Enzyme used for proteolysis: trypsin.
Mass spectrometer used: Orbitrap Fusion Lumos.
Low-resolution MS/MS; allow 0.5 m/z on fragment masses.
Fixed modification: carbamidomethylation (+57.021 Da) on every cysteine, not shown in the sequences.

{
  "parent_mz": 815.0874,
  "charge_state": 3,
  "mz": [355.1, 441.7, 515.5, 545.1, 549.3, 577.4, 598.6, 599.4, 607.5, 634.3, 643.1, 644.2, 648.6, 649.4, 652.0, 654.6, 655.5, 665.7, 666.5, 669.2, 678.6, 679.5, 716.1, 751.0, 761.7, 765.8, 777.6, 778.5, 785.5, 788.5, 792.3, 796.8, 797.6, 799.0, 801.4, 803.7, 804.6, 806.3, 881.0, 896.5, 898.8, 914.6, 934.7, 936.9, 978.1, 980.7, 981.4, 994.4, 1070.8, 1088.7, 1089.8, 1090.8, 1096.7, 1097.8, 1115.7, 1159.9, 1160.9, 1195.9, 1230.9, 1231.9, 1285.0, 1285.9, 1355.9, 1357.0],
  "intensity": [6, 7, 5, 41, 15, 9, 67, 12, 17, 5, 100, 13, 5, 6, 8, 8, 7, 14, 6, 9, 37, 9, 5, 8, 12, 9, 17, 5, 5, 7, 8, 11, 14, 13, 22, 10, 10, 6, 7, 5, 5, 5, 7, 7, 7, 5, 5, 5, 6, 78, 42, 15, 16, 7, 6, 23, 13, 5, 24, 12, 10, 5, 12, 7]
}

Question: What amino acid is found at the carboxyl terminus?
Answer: R = arginine.

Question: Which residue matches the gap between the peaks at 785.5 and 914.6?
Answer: The spacing of 129.1 matches glutamate (E), whose residue mass is 129.0.

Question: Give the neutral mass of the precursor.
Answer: 2442.240 Da, calculated as (m/z − 1.00728) × 3.

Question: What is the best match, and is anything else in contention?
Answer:
* WTVQQAAELSVAAPTIEASLDSR: 0.99

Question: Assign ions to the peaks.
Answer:
b4	515.5
y10²⁺	545.1
y5	577.4
b11-H2O²⁺	598.6
b12²⁺	643.1
y6	648.6
y13²⁺	665.7
b13²⁺	678.6
y15²⁺	765.8
y7	777.6
y7 13C	778.5
b7	785.5
b17²⁺	898.8
b8	914.6
y10	1088.7
y10 13C	1089.8
b10-H2O	1096.7
y11	1159.9
y11 13C	1160.9
y12	1230.9
y12 13C	1231.9
b12	1285.0
b12 13C	1285.9
b13	1355.9
b13 13C	1357.0

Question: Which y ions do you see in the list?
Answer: y5, y6, y7, y10, y11, y12, y13 and y15.

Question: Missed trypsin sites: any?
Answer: None present.